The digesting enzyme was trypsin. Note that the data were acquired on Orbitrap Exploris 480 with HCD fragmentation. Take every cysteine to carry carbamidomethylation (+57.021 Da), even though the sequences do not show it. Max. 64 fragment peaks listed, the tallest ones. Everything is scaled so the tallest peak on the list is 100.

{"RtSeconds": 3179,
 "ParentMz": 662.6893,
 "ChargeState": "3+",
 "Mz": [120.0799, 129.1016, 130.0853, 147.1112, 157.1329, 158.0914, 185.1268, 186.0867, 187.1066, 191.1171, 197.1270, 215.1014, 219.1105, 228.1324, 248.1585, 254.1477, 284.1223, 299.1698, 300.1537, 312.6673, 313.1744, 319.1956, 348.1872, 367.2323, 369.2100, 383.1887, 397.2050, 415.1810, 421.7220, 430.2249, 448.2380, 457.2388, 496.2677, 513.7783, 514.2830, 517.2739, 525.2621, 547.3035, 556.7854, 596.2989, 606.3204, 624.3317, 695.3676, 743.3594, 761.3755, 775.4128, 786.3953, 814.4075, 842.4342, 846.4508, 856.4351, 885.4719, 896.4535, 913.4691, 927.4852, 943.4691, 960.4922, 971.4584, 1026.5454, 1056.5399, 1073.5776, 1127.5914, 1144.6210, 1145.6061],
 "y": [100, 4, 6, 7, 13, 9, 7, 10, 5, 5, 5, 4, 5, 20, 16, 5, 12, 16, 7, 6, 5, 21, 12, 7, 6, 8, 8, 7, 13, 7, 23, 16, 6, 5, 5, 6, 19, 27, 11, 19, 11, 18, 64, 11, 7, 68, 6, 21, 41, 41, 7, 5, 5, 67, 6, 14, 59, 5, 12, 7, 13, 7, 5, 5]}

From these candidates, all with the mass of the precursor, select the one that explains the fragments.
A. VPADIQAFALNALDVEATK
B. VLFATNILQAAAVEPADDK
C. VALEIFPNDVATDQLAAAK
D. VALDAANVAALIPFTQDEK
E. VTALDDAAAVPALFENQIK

A, that is, VPADIQAFALNALDVEATK. b and y ions with a match: 18 for A, 1 for B, 1 for C, 1 for D and 2 for E.

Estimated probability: 95%
Peak assignments: 147.1112 = y1 | 248.1585 = y2 | 319.1956 = y3 | 448.2380 = y4 | 547.3035 = y5 | 775.4128 = y7 | 846.4508 = y8 | 960.4922 = y9 | 1073.5776 = y10 | 1144.6210 = y11 | 197.1270 = b2 | 383.1887 = b4 | 496.2677 = b5 | 624.3317 = b6 | 695.3676 = b7 | 842.4342 = b8 | 913.4691 = b9 | 1026.5454 = b10 | 129.1016 = y1-H2O | 130.0853 = y1-NH3 | 430.2249 = y4-H2O | 943.4691 = y9-NH3 | 1056.5399 = y10-NH3 | 1127.5914 = y11-NH3 | 606.3204 = b6-H2O | 896.4535 = b9-NH3 | 885.4719 = a9 | 157.1329 = internal-AL-CO | 158.0914 = internal-NA-CO | 185.1268 = internal-AL | 186.0867 = internal-NA | 187.1066 = internal-DV-CO | 191.1171 = internal-AF-CO | 215.1014 = internal-DV | 219.1105 = internal-AF | 228.1324 = internal-LN | 284.1223 = internal-PAD | 299.1698 = internal-ALN | 300.1537 = internal-ADI | 397.2050 = internal-PADI | 415.1810 = internal-DVEA | 525.2621 = internal-PADIQ | 596.2989 = internal-PADIQA | 120.0799 = imm F